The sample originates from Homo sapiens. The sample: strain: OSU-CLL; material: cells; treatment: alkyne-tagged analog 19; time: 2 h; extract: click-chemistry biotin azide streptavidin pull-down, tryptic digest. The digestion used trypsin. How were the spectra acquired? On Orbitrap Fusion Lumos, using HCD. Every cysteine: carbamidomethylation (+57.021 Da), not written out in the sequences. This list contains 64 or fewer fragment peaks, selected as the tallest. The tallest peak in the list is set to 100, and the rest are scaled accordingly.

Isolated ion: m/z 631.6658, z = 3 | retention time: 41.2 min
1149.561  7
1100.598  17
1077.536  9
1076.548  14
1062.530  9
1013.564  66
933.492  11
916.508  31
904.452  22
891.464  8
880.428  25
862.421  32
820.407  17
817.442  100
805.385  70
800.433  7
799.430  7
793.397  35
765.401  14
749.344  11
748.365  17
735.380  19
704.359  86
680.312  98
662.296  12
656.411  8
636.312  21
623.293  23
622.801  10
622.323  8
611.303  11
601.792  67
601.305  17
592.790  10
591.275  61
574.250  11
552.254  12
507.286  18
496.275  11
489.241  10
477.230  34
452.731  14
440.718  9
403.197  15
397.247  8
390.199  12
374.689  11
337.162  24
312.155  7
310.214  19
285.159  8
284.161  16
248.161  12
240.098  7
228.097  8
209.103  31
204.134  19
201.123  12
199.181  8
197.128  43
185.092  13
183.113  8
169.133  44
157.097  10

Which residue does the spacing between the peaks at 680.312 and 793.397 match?
The spacing of 113.085 matches leucine or isoleucine (L/I), whose residue mass is 113.084.

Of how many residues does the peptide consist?
The peptide is 20 residues long.

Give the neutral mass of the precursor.
Multiplying (m/z − 1.00728) by 3 gives a neutral mass of 1891.976 Da.

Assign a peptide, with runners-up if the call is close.
AHQGTGAGISPVILNSGEGK - 0.99

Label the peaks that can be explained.
| m/z | ion |
|---|---|
| 157.097 | int. SP-CO |
| 169.133 | int. PV-CO |
| 183.113 | int. IS-H2O |
| 185.092 | int. SP |
| 197.128 | int. PV |
| 201.123 | int. IS |
| 204.134 | y2 |
| 209.103 | b2 |
| 284.161 | int. SPV |
| 310.214 | int. PVI |
| 337.162 | b3 |
| 390.199 | y4 |
| 397.247 | int. ISPV |
| 440.718 | b10++ |
| 477.230 | y5 |
| 489.241 | b11++ |
| 507.286 | y10++ |
| 552.254 | b6 |
| 574.250 | y6-NH3 |
| 591.275 | y6 |
| 623.293 | b7 |
| 662.296 | b8-H2O |
| 680.312 | b8 |
| 704.359 | y7 |
| 765.401 | a9 |
| 793.397 | b9 |
| 799.430 | y8-H2O |
| 800.433 | y8-H2O iso1 |
| 817.442 | y8 |
| 862.421 | b10-H2O |
| 880.428 | b10 |
| 916.508 | y9 |
| 1013.564 | y10 |
| 1076.548 | b12 |
| 1100.598 | y11 |

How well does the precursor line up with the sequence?
The theoretical value, m/z 631.6657, yields a relative error of +0.2 ppm.

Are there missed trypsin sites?
No missed cleavages.

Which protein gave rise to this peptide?
mRNA-decapping enzyme 1B (DCP1B, Q8IZD4), residues 138 to 157.

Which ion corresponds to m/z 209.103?
m/z 209.103 corresponds to b2, i.e. the first 2 residues (AH), charge 1+.